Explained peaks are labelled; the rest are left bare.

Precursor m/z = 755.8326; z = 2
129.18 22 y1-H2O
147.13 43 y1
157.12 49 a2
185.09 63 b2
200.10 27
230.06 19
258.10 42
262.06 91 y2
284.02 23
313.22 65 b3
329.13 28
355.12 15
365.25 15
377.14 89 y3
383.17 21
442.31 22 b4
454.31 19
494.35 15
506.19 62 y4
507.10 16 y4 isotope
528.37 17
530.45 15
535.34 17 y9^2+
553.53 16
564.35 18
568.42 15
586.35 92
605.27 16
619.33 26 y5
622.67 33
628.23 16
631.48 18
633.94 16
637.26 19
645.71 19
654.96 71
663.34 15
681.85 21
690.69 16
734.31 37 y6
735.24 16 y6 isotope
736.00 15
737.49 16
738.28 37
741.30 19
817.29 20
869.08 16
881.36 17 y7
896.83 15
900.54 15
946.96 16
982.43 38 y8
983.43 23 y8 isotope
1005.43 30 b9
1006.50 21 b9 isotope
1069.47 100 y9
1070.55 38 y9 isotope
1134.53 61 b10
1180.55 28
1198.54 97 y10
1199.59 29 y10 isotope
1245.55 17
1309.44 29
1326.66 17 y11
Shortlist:
1) LAQESTM[Oxidation]DIEN[Deamidated]DK 99%
Modified residues: oxidation on M7 and deamidation on N11
Observed mass: 1509.651 Da

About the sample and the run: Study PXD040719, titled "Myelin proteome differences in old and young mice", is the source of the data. Taxon: Mus musculus. Recorded for this sample: strain: C57BL/6J; material: sciatic nerve myelin fraction (pooled nerves); extract: myelin isolated by sucrose gradient ultracentrifugation. Digestion protease: trypsin. Fragmentation by HCD; spectra measured on Orbitrap Fusion Lumos. Fragment m/z values are accurate only to about 0.5.